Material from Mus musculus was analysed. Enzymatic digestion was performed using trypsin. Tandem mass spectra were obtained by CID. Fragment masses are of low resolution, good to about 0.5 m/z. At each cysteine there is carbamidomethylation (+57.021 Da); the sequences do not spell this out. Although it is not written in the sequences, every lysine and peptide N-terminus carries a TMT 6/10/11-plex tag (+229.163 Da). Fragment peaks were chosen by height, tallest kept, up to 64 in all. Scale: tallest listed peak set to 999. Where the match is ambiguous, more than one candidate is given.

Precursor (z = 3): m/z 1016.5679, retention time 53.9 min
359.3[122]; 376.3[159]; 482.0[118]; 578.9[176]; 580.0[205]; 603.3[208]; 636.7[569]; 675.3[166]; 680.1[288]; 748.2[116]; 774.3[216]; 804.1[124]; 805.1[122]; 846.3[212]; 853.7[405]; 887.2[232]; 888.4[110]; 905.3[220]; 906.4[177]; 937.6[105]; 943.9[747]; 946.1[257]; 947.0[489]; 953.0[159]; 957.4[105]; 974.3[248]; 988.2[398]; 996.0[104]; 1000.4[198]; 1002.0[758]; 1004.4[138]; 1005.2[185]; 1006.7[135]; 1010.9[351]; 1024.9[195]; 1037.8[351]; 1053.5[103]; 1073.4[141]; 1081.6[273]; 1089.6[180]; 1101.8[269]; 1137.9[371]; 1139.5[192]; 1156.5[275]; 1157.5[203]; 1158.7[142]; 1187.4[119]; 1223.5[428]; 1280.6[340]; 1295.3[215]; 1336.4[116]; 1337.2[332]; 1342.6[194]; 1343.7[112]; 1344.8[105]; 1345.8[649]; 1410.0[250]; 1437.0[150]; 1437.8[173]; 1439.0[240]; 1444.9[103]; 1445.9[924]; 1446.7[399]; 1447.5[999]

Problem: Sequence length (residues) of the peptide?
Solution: 24 residues in total.

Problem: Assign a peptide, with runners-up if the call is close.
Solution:
* ETSQVILRPGPSPNPTAVQNENLK | 99%

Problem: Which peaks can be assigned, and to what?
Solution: 376.3 -> y1; 603.3 -> y3; 846.3 -> y5; 974.3 -> y6; 1073.4 -> y7; 1342.6 -> y10; 1024.9 -> y17++; 1137.9 -> y19++; 1187.4 -> y20++; 675.3 -> b4; 774.3 -> b5; 887.2 -> b6; 1000.4 -> b7; 1156.5 -> b8; 578.9 -> b8++; 748.2 -> b12++; 853.7 -> b14++; 988.2 -> b17++; 1037.8 -> b18++; 1101.8 -> b19++; 1223.5 -> b21++; 1280.6 -> b22++; 1337.2 -> b23++; 957.4 -> y6-NH3; 1139.5 -> b8-NH3; 1010.9 -> precursor-H2O+++; 888.4 -> b6 M+1; 1157.5 -> b8 M+1; 1343.7 -> y10 M+1

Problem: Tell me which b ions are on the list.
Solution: b4, b5, b6, b7, b8, b12, b14, b17, b18, b19, b21, b22 and b23.